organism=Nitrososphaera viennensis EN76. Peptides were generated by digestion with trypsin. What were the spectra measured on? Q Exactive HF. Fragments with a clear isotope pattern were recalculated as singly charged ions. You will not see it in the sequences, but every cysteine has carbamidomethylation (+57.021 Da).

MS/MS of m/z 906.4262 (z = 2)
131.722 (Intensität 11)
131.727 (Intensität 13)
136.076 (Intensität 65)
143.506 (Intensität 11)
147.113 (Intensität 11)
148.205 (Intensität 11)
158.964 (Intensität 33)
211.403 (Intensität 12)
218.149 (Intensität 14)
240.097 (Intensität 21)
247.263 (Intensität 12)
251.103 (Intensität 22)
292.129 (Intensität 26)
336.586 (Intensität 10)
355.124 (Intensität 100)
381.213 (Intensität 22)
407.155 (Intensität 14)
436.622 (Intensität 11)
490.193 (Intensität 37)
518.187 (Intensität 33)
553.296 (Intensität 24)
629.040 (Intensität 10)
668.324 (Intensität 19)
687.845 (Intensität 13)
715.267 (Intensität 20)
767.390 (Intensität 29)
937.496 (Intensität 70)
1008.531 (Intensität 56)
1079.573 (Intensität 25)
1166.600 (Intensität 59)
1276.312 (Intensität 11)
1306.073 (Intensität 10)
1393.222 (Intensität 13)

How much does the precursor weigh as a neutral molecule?
(m/z − 1.00728) × 2 = 1810.838 Da.

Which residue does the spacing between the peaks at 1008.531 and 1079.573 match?
A difference of 71.042 is observed; it matches alanine (A), residue mass 71.037.

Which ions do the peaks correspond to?
147.113,y1 +K
218.149,y2 +A
381.213,y3 +Y
553.296,y5 +TA
668.324,y6 +D
767.390,y7 +V
937.496,y9 +GL
1008.531,y10 +A
1079.573,y11 +A
1166.600,y12 +S
240.097,b2 +[Gln->pyro-Glu]-QQ
355.124,b3 +D
518.187,b4 +Y
715.267,b6-18
490.193,a4
292.129,internal-YQ
407.155,internal-QDY
136.076,imm Y

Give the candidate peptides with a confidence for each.
[Gln->pyro-Glu]-QQDYQSAAGLVDTAYAK [very high, 99%]

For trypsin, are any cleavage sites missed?
Missed sites: 0.